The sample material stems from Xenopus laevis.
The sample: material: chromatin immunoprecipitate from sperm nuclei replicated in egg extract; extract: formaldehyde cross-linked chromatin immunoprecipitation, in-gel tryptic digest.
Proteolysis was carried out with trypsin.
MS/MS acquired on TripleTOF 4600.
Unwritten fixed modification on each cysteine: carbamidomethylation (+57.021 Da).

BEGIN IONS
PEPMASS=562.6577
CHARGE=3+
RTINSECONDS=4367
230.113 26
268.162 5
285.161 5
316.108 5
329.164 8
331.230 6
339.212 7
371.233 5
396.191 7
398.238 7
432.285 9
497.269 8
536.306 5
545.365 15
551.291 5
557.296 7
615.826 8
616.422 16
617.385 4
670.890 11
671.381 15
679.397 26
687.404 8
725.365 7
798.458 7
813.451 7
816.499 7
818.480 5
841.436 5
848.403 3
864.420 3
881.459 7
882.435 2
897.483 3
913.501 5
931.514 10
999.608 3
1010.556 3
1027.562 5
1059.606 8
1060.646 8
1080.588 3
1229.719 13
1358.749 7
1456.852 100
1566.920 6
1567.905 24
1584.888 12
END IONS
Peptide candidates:
  TQVQGIKDEAALTAIK [99%]
Mods: none
Precursor mass error: +9.1 ppm
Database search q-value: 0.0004
Neutral mass: 1684.951 Da
Residues the ladder does not order: G5-I6, E9-A11, A14-K16
Labelled peaks: 331.230 is y3 | 432.285 is y4 | 545.365 is y5 | 816.499 is y8 | 931.514 is y9 | 1059.606 is y10 | 1229.719 is y12 | 679.397 is y13++ | 1456.852 is y14 | 1584.888 is y15 | 230.113 is b2 | 798.458 is y8-H2O | 913.501 is y9-H2O